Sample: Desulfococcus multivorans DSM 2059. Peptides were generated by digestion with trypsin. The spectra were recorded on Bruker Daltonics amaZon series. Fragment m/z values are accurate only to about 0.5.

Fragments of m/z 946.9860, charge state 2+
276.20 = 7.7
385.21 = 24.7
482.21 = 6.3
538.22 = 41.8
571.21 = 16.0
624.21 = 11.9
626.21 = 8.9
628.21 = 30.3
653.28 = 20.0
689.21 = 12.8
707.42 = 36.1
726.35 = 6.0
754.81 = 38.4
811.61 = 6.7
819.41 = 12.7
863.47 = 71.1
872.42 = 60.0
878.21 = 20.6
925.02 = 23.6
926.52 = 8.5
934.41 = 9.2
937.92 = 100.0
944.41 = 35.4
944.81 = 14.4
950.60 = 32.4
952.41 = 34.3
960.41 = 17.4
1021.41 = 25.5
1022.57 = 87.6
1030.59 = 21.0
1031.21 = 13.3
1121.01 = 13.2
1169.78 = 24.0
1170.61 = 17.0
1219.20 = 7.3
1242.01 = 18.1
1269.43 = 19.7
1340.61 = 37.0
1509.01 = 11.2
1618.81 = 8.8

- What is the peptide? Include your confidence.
  1. AIAEPAATFASPLDMMTR (0.99)

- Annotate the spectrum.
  {"937.92": "parent-H2O++", "863.47": "y7", "872.42": "b9", "538.22": "y4", "754.81": "y14++", "1340.61": "y12", "707.42": "b8-H2O", "950.60": "y8", "1021.41": "y9", "385.21": "b4", "1030.59": "b11", "653.28": "y5", "1269.43": "y11", "819.41": "y15++", "624.21": "b7", "276.20": "y2", "482.21": "b5"}

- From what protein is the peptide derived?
  Ferritin (dsmv_2614, S7TPZ5), residues 72 to 89.

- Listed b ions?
  b4, b5, b7, b9 and b11.

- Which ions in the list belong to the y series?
  y2, y4, y5, y7, y8, y9, y11, y12, y14 and y15.